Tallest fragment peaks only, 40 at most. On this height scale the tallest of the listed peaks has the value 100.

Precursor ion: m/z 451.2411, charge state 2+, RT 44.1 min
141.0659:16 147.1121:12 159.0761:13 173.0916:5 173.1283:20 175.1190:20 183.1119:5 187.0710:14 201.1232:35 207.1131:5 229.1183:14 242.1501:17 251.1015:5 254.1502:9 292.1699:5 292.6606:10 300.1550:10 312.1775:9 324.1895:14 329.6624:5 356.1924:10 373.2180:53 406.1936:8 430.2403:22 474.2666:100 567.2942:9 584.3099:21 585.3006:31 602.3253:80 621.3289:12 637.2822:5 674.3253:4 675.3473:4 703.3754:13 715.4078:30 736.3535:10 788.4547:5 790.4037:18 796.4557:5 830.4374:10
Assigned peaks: 175.12 y1; 373.22 y3; 474.27 y4; 602.33 y5; 715.41 y6; 830.44 y7; 187.07 b2; 300.16 b3; 356.19 y3-NH3; 584.31 y5-H2O; 585.30 y5-NH3; 292.66 y5-H2O(2+); 159.08 a2; 201.12 int. DL-CO; 229.12 int. DL; 242.15 int. LQ
Match: ADLQTPTR, 99%
Modified residues: none
Elemental formula: C37H64N12O14
Bond coverage: 6 of 7
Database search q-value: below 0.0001

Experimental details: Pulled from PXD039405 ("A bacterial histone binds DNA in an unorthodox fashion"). The sample: organism: Bdellovibrio bacteriovorus; material: cells; extract: whole cell extract; method: Q Exactive, HCD, 120 min gradient. Cleavage enzyme: trypsin. Fragmentation | HCD.